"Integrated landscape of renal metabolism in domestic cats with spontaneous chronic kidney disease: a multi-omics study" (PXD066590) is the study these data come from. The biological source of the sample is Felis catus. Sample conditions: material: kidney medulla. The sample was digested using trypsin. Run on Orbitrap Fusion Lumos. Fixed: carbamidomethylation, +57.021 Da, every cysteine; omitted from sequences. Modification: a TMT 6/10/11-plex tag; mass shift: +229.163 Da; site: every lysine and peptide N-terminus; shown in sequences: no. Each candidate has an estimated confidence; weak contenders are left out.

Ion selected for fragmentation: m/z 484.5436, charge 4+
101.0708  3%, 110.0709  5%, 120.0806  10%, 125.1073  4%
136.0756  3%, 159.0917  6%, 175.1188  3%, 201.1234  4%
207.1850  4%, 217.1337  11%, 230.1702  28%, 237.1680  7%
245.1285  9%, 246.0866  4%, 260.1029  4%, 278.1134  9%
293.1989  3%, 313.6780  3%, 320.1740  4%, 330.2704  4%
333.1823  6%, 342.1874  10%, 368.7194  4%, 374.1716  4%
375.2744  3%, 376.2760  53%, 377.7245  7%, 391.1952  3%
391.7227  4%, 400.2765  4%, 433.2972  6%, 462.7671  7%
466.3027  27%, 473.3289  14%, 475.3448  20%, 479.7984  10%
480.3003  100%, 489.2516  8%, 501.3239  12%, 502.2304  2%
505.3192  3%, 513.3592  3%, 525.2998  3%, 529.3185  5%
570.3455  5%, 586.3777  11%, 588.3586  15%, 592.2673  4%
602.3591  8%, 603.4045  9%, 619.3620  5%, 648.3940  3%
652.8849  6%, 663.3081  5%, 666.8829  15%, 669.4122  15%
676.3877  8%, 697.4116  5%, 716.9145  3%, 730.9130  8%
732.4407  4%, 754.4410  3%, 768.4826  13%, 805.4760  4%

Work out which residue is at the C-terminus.
Lysine [K].

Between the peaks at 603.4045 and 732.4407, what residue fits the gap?
Taking the difference yields 129.0362, in agreement with glutamate (E), residue mass 129.0426.

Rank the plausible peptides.
- DSGLKPFEQVK (prob. 0.99)

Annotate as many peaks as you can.
ion	m/z
y1	376.2760
y2	475.3448
y3	603.4045
y4	732.4407
b3	489.2516
b5++	480.3003
b7++	602.3591
b8++	666.8829
b9++	730.9130
y3-NH3	586.3777
internal-PF-CO	217.1337
internal-PF	245.1285
internal-PFE	374.1716
internal-PFEQ	502.2304
imm Q	101.0708
imm F	120.0806
cleaved tag	230.1702

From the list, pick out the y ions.
y1, y2, y3 and y4.